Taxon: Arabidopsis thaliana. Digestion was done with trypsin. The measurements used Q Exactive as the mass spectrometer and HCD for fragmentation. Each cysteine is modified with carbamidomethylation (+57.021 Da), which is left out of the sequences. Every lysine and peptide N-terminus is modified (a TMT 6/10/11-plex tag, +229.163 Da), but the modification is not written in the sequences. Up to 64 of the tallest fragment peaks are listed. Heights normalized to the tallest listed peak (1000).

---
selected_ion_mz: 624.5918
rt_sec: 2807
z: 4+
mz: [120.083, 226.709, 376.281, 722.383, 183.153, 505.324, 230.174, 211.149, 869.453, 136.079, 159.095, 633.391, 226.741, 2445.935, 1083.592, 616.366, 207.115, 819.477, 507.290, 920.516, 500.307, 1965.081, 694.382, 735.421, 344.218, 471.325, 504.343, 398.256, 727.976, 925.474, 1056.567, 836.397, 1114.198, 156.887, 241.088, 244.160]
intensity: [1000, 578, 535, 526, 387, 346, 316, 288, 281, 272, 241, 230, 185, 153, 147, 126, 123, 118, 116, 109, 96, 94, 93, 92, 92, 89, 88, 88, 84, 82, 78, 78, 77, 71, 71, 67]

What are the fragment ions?
m/z 376.281: y1 +K
m/z 505.324: y2 +E
m/z 633.391: y3 +Q
m/z 819.477: y4 +W
m/z 920.516: y5 +T
m/z 1083.592: y6 +Y
m/z 344.218: b1 +N
m/z 507.290: b2 +Y
m/z 722.383: b4 +SQ
m/z 869.453: b5 +F
m/z 244.160: y2-H2O^2+
m/z 616.366: y3-NH3
m/z 694.382: a4
m/z 183.153: PI-CO internal
m/z 211.149: PI internal
m/z 120.083: F immonium
m/z 136.079: Y immonium
m/z 159.095: W immonium
m/z 230.174: tag ion

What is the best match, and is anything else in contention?
  NYSQFVSFPIYTWQEK (secure)

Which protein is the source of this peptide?
Heat shock protein 90-6, mitochondrial (HSP90-6, F4JFN3), residues 294 to 309 (shared; other genes: 4).

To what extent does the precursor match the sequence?
The calculated value is m/z 624.5807, and the resulting error is +17.7 ppm.